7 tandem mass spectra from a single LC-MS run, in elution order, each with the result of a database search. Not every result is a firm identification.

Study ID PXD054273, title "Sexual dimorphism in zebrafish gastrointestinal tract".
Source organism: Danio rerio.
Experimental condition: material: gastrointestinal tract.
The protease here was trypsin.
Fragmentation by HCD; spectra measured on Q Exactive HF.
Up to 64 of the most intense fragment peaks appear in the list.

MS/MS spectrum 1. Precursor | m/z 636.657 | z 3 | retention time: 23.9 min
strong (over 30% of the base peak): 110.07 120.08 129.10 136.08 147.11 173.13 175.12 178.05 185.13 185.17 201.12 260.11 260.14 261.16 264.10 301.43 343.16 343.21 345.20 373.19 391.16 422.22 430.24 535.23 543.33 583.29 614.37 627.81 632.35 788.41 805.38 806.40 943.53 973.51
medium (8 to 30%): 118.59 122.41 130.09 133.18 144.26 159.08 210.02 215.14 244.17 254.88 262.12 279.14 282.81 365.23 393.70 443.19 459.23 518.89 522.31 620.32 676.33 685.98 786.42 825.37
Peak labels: 175.12 y1, 343.21 y3, 430.24 y4, 543.33 y5, 614.37 y6, 973.51 y10, 422.22 b3, 260.14 b4++, 632.35 b5, 788.41 b7-H2O, 459.23 b8-H2O++, 110.07 imm. H
Candidates: {"(+57.02)-HNLPLSSESGSQAISPAR": 0.40, "H(+57.02)NLPLSSESGSQAISPAR": 0.30}
The doubt is over which residue is modified.

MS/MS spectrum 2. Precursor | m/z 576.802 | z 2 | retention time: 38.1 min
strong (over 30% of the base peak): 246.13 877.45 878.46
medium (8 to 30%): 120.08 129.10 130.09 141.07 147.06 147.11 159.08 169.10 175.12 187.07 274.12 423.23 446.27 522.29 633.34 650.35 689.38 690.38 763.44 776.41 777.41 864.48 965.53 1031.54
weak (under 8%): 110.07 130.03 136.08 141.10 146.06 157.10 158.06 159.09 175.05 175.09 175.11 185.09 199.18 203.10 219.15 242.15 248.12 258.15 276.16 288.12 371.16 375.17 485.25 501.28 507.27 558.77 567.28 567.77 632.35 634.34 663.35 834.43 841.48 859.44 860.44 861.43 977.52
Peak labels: 147.11 y1, 276.16 y2, 423.23 y3, 522.29 y4, 650.35 y5, 763.44 y6, 864.48 y7, 965.53 y8, 187.07 b2, 288.12 b3, 129.10 y1-H2O, 130.09 y1-NH3, 258.15 y2-H2O, 632.35 y5-H2O, 371.16 b4-H2O, 159.08 a2, 120.08 imm. F, 633.34 y5-H2O iso1
Candidates: {"GETTLQVFEK as its M+1 isotope": 0.99}
Formula: C51H82N12O18

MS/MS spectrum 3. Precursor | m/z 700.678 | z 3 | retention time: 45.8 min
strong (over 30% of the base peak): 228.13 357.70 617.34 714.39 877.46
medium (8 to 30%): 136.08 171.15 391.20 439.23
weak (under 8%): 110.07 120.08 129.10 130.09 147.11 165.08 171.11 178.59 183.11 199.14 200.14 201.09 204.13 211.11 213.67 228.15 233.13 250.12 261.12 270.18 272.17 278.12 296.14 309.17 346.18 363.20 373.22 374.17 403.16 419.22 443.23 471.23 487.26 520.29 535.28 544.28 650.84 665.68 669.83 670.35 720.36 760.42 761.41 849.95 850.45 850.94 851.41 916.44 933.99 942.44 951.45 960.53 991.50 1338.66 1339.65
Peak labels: 147.11 y1, 761.41 y7, 1338.66 y12, 669.83 y12++, 720.36 y13++, 851.41 y15++, 951.45 y17++, 199.14 b2, 270.18 b3, 916.44 b9, 1339.65 b12, 129.10 y1-H2O, 130.09 y1-NH3, 942.44 y17-H2O++, 171.15 a2, 110.07 imm. H, 120.08 imm. F
Candidates: {"VVAEFDTPGH(+57.02)TQSWGNGIK": 0.35}

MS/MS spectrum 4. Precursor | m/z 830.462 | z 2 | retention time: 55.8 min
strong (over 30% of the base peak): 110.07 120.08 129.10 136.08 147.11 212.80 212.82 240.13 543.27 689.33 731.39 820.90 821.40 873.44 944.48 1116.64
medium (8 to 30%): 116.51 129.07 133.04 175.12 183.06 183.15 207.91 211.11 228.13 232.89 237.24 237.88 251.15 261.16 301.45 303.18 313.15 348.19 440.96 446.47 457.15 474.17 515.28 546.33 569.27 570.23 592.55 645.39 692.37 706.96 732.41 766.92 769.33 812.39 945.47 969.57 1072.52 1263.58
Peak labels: 147.11 y1, 261.16 y3, 348.19 y4, 546.33 y6, 645.39 y7, 1116.64 y11, 543.27 b5, 129.10 y1-H2O, 240.13 b2-H2O, 515.28 a5, 120.08 imm. F
Candidates: {"KEEGVPQFVVVVSGGK as its M+1 isotope": 0.90}
Formula: C75H123N19O23

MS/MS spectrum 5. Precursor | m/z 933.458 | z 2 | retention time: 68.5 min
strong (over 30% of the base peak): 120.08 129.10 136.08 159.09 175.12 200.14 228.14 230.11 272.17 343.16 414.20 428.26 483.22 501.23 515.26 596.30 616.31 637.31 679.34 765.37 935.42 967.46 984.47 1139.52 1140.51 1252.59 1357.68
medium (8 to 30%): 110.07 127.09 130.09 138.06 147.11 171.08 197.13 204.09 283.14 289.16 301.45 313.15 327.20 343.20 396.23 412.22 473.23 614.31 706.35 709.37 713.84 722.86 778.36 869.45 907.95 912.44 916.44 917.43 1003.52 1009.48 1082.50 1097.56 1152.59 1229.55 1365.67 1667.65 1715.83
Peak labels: 175.12 y1, 272.17 y2, 428.26 y4, 706.35 y6, 935.42 y9, 1082.50 y10, 1139.52 y11, 1252.59 y12, 1365.67 y13, 228.14 b2, 343.16 b3, 414.20 b4, 501.23 b5, 614.31 b6, 483.22 b5-H2O, 596.30 b6-H2O, 129.10 a1, 200.14 a2, 197.13 int(VP), 120.08 imm. F, 136.08 imm. Y
Candidates: {"(+57.02)-VADASIIGFGGDYDGVPR": 0.70}

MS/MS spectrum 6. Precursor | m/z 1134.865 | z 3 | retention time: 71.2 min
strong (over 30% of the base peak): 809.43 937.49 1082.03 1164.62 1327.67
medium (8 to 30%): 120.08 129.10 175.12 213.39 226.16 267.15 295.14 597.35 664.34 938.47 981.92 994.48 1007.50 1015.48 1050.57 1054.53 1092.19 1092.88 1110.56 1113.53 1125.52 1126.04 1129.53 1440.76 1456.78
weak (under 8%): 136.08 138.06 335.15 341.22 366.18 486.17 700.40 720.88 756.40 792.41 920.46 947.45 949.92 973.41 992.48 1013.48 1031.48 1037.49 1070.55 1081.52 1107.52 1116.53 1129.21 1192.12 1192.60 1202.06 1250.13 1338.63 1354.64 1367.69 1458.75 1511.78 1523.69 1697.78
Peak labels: 175.12 y1, 597.35 y5, 809.43 y7, 937.49 y8, 1050.57 y9, 1164.62 y10, 1327.67 y11, 664.34 y11++, 1440.76 y12, 720.88 y12++, 1511.78 y13, 756.40 y13++, 1054.53 y19++, 1192.12 y21++, 295.14 b2, 366.18 b3, 981.92 b18++, 792.41 y7-NH3, 920.46 y8-NH3, 973.41 b18-NH3++, 267.15 a2, 1113.53 prec-CH4SO+++, 226.16 int(KP), 120.08 imm. F, 136.08 imm. Y
Candidates: {"FFAGTM(+31.99)SMDM(+15.99)KPDVVDAALYNLQPDHSVVR": 0.20, "FFAGTMSM(+31.99)DM(+15.99)KPDVVDAALYNLQPDHSVVR": 0.15, "FFAGTM(+31.99)SM(+15.99)DMKPDVVDAALYNLQPDHSVVR": 0.05}
The doubt is over which residue is modified.

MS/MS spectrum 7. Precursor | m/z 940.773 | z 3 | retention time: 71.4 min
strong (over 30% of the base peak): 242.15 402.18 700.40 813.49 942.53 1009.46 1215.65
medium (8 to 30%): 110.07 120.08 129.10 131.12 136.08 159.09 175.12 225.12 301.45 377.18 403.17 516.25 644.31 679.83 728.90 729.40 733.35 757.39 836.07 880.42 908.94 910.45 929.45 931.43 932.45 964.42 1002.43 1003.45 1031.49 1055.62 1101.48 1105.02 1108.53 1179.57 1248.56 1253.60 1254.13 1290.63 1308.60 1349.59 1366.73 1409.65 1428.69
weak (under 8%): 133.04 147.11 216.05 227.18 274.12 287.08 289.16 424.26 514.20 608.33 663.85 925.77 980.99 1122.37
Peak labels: 175.12 y1, 289.16 y2, 964.42 y8, 1101.48 y9, 1248.56 y10, 1349.59 y11, 1031.49 y18++, 1105.02 y19++, 1002.43 b10, 679.83 b13++, 110.07 imm. H, 120.08 imm. F
Candidates: {"M(+15.99)NAPS(-18.01)LFGADIKDLTFHGEMQTENR": 0.25}